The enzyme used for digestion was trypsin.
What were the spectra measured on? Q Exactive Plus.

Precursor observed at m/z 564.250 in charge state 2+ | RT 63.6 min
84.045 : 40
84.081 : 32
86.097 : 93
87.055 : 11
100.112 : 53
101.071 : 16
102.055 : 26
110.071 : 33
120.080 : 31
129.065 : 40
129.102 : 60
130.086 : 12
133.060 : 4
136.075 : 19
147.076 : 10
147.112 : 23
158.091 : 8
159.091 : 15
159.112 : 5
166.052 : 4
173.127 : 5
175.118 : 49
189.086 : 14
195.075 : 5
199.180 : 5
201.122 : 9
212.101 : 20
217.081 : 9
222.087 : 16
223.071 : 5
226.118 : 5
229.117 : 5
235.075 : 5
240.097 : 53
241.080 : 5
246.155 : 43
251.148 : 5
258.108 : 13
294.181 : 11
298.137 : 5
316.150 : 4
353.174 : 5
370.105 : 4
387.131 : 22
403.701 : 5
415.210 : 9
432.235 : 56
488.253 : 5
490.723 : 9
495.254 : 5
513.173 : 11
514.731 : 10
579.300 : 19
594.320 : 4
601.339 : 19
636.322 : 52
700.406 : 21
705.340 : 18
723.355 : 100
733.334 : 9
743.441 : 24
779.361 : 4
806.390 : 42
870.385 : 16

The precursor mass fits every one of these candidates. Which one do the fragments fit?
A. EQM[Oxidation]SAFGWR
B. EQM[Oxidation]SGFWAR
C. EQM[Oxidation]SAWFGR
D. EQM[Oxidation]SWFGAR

Answer: B, EQM[Oxidation]SGFWAR. The matched b and y ions number 5 for A, 8 for B, 5 for C and 6 for D.

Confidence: 0.99
Marked peaks: 723.36 y6, 432.24 y3, 240.10 b2-H2O, 636.32 y5, 175.12 y1, 246.16 y2, 806.39 y7-CH4SO, 84.05 imm(E-H2O), 120.08 imm(F), 102.06 a1, 387.13 b3-H2O, 579.30 y4, 705.34 y6-H2O, 101.07 imm(Q), 870.39 y7, 159.09 imm(W), 258.11 b2, 490.72 y8-H2O 2+, 415.21 y3-NH3, 158.09 y1-NH3, 353.17 y6-H2O 2+, 241.08 b2-NH3, 235.08 internal-M[Oxidation]S